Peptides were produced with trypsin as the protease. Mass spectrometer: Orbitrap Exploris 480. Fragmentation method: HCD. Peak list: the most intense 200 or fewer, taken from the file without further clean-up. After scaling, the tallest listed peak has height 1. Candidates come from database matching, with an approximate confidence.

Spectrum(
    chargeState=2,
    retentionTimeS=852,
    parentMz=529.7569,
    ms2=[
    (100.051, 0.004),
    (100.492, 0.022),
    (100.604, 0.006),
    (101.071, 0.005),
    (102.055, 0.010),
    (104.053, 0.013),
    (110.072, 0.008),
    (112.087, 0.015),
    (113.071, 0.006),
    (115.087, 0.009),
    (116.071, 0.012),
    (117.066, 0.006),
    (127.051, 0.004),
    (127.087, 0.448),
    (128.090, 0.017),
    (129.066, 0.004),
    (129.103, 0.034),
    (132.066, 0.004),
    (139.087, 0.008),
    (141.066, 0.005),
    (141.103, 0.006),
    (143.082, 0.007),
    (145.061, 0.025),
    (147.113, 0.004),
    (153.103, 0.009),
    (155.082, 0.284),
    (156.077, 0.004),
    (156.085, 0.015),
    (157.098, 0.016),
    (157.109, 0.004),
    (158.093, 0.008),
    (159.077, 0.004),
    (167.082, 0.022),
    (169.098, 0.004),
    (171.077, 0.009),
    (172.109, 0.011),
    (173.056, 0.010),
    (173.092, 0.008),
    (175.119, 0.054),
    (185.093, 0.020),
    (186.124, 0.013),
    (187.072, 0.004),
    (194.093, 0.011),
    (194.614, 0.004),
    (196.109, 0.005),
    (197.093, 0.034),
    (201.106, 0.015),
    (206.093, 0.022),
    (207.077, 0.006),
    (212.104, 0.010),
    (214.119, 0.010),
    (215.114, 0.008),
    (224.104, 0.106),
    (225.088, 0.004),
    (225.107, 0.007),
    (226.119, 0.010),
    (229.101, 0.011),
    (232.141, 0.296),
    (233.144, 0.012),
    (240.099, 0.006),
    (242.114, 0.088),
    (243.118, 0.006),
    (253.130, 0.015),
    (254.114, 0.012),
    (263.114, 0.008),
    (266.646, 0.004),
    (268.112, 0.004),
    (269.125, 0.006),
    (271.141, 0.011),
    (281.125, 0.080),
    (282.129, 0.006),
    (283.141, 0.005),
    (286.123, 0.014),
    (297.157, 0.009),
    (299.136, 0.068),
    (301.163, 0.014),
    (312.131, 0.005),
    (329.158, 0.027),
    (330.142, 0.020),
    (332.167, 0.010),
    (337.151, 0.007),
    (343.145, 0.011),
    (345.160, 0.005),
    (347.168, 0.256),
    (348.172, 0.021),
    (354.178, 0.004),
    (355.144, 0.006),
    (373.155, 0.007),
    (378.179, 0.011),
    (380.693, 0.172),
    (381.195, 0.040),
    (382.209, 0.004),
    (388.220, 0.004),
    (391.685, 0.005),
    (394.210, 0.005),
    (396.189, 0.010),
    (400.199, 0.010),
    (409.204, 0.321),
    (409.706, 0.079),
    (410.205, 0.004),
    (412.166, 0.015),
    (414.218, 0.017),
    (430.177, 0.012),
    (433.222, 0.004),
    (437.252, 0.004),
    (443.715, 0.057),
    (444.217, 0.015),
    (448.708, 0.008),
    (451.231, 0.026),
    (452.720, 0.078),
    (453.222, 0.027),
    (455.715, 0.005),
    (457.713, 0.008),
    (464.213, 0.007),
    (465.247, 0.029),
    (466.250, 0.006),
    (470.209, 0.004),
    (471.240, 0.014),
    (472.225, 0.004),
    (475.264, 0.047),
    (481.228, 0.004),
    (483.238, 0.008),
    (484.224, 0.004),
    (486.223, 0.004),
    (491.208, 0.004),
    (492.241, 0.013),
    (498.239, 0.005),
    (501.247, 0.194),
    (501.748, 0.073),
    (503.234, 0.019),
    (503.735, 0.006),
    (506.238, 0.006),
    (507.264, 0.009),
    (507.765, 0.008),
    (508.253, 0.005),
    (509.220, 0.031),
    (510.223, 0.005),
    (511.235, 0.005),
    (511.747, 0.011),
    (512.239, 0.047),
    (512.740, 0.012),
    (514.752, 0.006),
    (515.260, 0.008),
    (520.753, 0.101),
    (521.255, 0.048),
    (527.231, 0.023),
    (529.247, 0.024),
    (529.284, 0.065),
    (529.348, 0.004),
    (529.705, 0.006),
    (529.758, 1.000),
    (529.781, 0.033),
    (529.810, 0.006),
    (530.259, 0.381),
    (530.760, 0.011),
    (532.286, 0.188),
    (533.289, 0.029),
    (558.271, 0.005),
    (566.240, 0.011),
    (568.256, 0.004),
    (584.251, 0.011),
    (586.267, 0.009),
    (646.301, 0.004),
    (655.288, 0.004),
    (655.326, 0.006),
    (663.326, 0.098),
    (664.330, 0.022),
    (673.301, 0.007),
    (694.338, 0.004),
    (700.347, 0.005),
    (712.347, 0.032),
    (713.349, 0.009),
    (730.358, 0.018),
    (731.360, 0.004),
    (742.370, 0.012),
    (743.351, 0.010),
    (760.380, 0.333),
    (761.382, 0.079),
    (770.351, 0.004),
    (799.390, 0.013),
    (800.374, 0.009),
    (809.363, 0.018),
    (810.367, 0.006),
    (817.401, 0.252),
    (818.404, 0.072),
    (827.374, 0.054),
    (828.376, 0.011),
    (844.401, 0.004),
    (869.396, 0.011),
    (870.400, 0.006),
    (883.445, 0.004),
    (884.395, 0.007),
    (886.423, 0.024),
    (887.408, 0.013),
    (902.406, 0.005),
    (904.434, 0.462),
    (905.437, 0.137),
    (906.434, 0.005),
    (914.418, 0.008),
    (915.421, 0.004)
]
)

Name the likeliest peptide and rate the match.
GPSGPMGKDGR
Confidence: almost certain

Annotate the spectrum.
ion	m/z
precursor++	529.758
y_9	904.434
a_2	127.087
precursor++ 13C	530.259
y_7	760.380
y_8++	409.204
y_2	232.141
b_2	155.082
y_3	347.168
y_8	817.401
y_10++	501.247
y_5	532.286
y_7++	380.693
y_9 13C	905.437
b_3-H2O	224.104
precursor-H2O++	520.753
y_6	663.326
b_3	242.114
b_4-H2O	281.125
y_8++ 13C	409.706
y_7 13C	761.382
y_9++	452.720
y_10++ 13C	501.748
y_8 13C	818.404
b_4	299.136
y_9-H2O++	443.715
b_9	827.374
y_1	175.119
precursor-H2O++ 13C	521.255
y_4	475.264
y_7++ 13C	381.195
b_8	712.347
b_6-H2O	509.220
y_5 13C	533.289
y_3-H2O	329.158
y_9++ 13C	453.222
internal SG	145.061
internal PMGKD	529.247
y_9-H2O	886.423
b_6	527.231
internal PS-H2O	167.082
y_6 13C	664.330
y_3 13C	348.172
internal PS	185.093
y_3-NH3	330.142
b_9-H2O	809.363
a_2 13C	128.090
internal PMGK	414.218
internal PS-CO	157.098
immonium R-NH3	112.087
internal PM-CO	201.106
b_2 13C	156.085
y_9-H2O++ 13C	444.217
internal GPM	286.123
y_10-H2O++	492.241
immonium M	104.053
internal GK	186.124
y_8-H2O	799.390
y_9-NH3	887.408
y_7-H2O	742.370
y_2 13C	233.144
a_4	271.141
precursor++ 13C2	530.760
internal PM	229.101
b_5-H2O	378.179
b_7	584.251
b_9 13C	828.376
b_7-H2O	566.240
internal GPMG	343.145
internal DG	173.056
y_8-H2O++	400.199
a_3	214.119
y_7-NH3	743.351
b_5	396.189
y_6++	332.167
internal PMGKDG	586.267
y_8-NH3	800.374
b_8 13C	713.349
y_1-NH3	158.093
y_5-NH3	515.260
y_2-NH3	215.114
b_10	884.395
internal SGPM	373.155
b_3-H2O 13C	225.107
internal SG-CO	117.066
b_9-H2O 13C	810.367
b_4-H2O 13C	282.129
b_3 13C	243.118
y_9 13C2	906.434
b_6-H2O 13C	510.223
y_5++	266.646
y_6-NH3	646.301
y_1-H2O	157.109
internal SG-H2O	127.051
b_8-H2O	694.338
y_8++ 13C2	410.205
internal PSGPM	470.209

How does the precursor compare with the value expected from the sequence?
The mass error is +1.7 ppm, as the calculated m/z is 529.7560.

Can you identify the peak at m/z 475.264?
The ion y_4 gives the peak at m/z 475.264; it corresponds to the last 4 residues (KDGR), charge 1+.